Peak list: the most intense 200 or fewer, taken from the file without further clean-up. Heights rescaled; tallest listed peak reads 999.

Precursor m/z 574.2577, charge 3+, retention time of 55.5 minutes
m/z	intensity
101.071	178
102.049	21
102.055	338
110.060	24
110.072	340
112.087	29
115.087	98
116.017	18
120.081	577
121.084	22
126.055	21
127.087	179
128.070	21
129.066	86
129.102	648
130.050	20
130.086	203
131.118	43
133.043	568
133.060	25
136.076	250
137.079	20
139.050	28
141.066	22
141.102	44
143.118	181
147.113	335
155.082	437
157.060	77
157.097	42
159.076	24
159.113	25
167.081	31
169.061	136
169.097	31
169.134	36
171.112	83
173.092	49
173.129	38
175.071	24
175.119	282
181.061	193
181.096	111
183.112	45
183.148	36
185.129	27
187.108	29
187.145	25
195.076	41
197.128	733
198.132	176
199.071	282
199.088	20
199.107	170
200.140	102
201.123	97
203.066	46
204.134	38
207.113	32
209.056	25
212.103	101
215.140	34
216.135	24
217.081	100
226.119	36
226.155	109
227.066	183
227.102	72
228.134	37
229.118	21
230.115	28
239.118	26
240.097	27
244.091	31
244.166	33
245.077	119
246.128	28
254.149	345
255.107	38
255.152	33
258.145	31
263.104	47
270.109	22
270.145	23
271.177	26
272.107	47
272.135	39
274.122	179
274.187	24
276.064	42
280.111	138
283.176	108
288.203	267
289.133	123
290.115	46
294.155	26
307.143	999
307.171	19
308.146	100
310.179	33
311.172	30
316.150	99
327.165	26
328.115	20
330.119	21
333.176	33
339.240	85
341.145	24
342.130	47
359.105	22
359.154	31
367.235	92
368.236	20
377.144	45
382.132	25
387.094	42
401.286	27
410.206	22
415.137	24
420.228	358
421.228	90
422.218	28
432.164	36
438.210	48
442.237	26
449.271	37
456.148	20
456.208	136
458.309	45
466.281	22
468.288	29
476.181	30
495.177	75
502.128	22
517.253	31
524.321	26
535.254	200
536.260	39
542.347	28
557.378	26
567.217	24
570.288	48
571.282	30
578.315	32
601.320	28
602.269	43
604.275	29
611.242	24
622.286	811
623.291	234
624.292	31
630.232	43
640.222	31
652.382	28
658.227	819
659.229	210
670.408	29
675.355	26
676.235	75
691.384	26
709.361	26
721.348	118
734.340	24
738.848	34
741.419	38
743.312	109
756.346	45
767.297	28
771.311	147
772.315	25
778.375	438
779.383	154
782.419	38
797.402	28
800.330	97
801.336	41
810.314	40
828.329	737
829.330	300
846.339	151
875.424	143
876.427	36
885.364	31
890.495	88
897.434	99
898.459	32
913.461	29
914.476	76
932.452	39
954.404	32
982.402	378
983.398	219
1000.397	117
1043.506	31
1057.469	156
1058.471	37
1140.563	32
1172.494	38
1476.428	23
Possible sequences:
1. EDC(cam)DRLGPGVSDIC(cam)K (confident)
Mods: carbamidomethylation on C3 and carbamidomethylation on C14
Molecular formula: C68H113N21O27S2
Mass error: -2.5 ppm
Backbone bonds with an ion: 12 of 14
Protein match: Prosaposin (Psap, Q61207)
Position in protein: 227-241
Observed mass: 1719.751 Da
Peak labels: a1 102.055, imm. R-NH3 112.087, int. GP-CO 127.087, y1-H2O 129.102, y1-NH3 130.086, imm. C(cam) 133.043, int. LG-CO 143.118, y1 147.113, int. GP 155.082, int. GV 157.097, int. VS-CO 159.113, int. VS-H2O 169.097, int. LG 171.112, int. SD-CO 175.071, int. VS 187.108, int. DI-CO 201.123, int. SD 203.066, int. GPG 212.103, a2 217.081, b2-H2O 227.066, int. DI 229.118, b2 245.077, int. IC(cam)-CO 246.128, int. PGV 254.149, int. PGV isotope 255.152, int. DR 272.135, int. IC(cam) 274.122, int. DC(cam) 276.064, y2-H2O 289.133, y2-NH3 290.115, y2 307.143, y2 isotope 308.146, int. GPGV 311.172, int. SDI 316.150, int. GVSD 359.154, b3-H2O 387.094, y3 420.228, y3 isotope 421.228, int. C(cam)DR 432.164, int. DRLG 442.237, int. PGVSD 456.208, int. SDIC(cam) 476.181, b4-H2O 502.128, y4 535.254, y4 isotope 536.260, y11++ 601.320, y5-H2O 604.275, y5 622.286, y5 isotope 623.291, y5 2nd isotope 624.292, b5-H2O 658.227, b5-H2O isotope 659.229, b5 676.235, y6 721.348, y13++ 738.848, b6-H2O 771.311, b6-H2O isotope 772.315, y7 778.375, y7 isotope 779.383, b7-H2O 828.329, b7-H2O isotope 829.330, b7 846.339, y8 875.424, y8 isotope 876.427, y9 932.452, b9-H2O 982.402, b9-H2O isotope 983.398

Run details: The study covers Homo sapiens and Mus musculus. Conditions of this sample: strain: Pan02 (pancreatic cancer cell line); material: exosomes from cell culture supernatant; extract: sequential ultracentrifugation, tryptic digest. Digestion: trypsin. Tandem mass spectra were obtained by HCD.